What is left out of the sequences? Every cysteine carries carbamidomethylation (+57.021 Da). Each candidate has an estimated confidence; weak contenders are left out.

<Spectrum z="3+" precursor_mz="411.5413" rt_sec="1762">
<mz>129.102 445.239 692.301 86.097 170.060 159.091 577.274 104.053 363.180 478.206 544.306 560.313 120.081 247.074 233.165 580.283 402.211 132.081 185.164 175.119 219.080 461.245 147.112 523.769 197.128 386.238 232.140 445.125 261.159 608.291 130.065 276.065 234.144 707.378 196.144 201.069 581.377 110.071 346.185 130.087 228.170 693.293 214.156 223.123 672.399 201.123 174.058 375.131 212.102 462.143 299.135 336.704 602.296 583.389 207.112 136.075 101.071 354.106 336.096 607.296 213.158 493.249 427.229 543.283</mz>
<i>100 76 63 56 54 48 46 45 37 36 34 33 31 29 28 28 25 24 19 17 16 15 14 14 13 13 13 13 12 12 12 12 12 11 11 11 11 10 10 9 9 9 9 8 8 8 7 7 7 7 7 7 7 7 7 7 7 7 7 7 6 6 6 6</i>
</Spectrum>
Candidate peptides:
  WCDVKVPNSK, 99%
Formula: C54H85N15O16S | Error: +0.1 ppm | Share of listed intensity explained: 30% | Precursor neutral mass: 1231.602 Da
Identified fragments: 147.112: y1, 234.144: y2, 445.239: y4, 223.123: y4++, 544.306: y5, 672.399: y6, 336.704: y6++, 386.238: y7++, 523.769: y9++, 462.143: b3, 129.102: y1-H2O, 130.087: y1-NH3, 427.229: y4-H2O, 299.135: internal PNS, 375.131: internal CDV, 159.091: immonium W

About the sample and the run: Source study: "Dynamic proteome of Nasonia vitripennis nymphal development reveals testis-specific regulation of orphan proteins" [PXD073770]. Material from Nasonia vitripennis was analysed. For digestion, trypsin was used. For these measurements the instrument was Q Exactive HF.